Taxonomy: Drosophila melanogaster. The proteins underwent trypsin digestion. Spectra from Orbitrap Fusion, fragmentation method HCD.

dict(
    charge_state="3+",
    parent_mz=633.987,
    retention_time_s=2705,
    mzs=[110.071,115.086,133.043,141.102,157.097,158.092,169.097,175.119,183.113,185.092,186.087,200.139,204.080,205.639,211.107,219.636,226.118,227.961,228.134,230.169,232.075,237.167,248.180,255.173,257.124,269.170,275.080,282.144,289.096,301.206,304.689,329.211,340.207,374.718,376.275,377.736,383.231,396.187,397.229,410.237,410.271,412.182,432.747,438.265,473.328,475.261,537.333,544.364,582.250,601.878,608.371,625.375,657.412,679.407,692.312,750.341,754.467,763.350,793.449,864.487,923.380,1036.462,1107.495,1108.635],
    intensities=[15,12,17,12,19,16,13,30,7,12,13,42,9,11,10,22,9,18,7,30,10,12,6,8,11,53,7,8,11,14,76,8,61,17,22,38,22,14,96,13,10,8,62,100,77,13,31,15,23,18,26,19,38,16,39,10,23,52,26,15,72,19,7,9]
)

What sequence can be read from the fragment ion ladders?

The neutral mass calculated from the precursor m/z 633.987 and charge 3+ is 1898.939 Da.

The y series is read from the C-terminus and starts from water plus a proton (19.018):
y1 175.119: +156.101 = R
y? 475.261: +300.142 = perhaps H + Y, or N + W (order unknown)
y? 692.312: +217.051 = perhaps C(+57.02) + G (order unknown)
y? 763.350: +71.038 = A
y? 923.380: +160.030 = C(+57.02)
y? 1036.462: +113.082 = L/I
y? 1107.495: +71.033 = A
From: last y ion; to: whole peptide (MH+); difference: 792.45 = an unresolved gap

b fragments, read from the N-terminus, starting with one proton (1.007):
b1 301.206: +300.199 = A with the terminal +229.16
b2 438.265: +137.059 = H
b3 537.333: +99.068 = V
b4 608.371: +71.038 = A
b5 679.407: +71.036 = A
b6 793.449: +114.042 = N
b7 864.487: +71.038 = A

These singly charged ions give only part of the sequence: [+229.1629]-AHVAANALC[+57.0215]A<gap 217.051><gap 300.142>R. Read L as L or I.

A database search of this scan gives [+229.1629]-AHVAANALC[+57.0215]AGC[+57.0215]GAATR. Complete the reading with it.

GC[+57.0215] weighs 217.052, for the gap of 217.051.
GAAT weighs 300.143, for the gap of 300.142.
Calculated mass 1898.941 Da; observed 1898.939 Da.

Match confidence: 0.99
Fragment assignments: 110.07 = imm H, 133.04 = imm C(cam), 158.09 = y1-NH3, 175.12 = y1, 186.09 = int. AN, 204.08 = int. C[+57.0215]A-CO, 219.64 = b2^2, 230.17 = tag ion, 232.08 = int. C[+57.0215]A, 257.12 = int. AAN, 269.17 = b3^2, 275.08 = int. GC[+57.0215]G, 289.10 = int. C[+57.0215]AG, 301.21 = b1, 304.69 = b4^2, 340.21 = b5^2, 397.23 = b6^2, 410.27 = a2, 432.75 = b7^2, 438.27 = b2, 475.26 = y5, 537.33 = b3, 608.37 = b4, 679.41 = b5, 692.31 = y7, 763.35 = y8, 793.45 = b6, 864.49 = b7, 923.38 = y9, 1036.46 = y10, 1107.50 = y11